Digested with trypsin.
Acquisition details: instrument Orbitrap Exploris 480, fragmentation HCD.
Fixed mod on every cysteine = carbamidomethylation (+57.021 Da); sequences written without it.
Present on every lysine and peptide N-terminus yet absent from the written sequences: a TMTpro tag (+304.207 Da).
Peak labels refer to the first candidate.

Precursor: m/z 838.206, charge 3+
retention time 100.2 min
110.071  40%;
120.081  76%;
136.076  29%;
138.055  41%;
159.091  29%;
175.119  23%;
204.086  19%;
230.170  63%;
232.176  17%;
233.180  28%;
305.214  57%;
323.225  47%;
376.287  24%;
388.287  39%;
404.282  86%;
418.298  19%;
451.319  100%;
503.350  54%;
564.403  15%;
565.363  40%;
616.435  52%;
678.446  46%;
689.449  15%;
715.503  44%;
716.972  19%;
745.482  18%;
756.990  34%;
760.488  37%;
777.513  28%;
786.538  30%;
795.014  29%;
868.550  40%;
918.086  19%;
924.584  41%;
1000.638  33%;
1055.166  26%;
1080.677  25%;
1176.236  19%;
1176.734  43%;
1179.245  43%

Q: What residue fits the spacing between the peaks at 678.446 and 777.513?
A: Between the peaks lies a gap of 99.067, matching valine (V), for which the residue mass is 99.068.

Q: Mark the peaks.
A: y1 at 451.319, y2 at 565.363, y3 at 678.446, y4 at 777.513, y5 at 924.584, y7 at 1080.677, y8++ at 756.990, y14++ at 1055.166, b1 at 404.282, b2 at 503.350, b3 at 616.435, b4 at 715.503, b5 at 786.538, b7 at 1000.638, b8++ at 716.972, b9++ at 745.482, b10++ at 795.014, b11++ at 868.550, b12++ at 918.086, y4-NH3 at 760.488, a1 at 376.287, Imm-F at 120.081, whole tag at 305.214

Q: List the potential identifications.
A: VVLVAVDKGVFVLNK, probability 0.99

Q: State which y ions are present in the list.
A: y1, y2, y3, y4, y5, y7, y8 and y14.

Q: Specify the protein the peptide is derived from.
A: Complement C3 (C3, P01024), residues 593 to 607.

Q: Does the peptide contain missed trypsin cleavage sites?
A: The enzyme failed to cut after K8, giving a count of 1.

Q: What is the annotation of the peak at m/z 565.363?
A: m/z 565.363 is assigned as y2, that is, the last 2 residues (NK), charge 1+.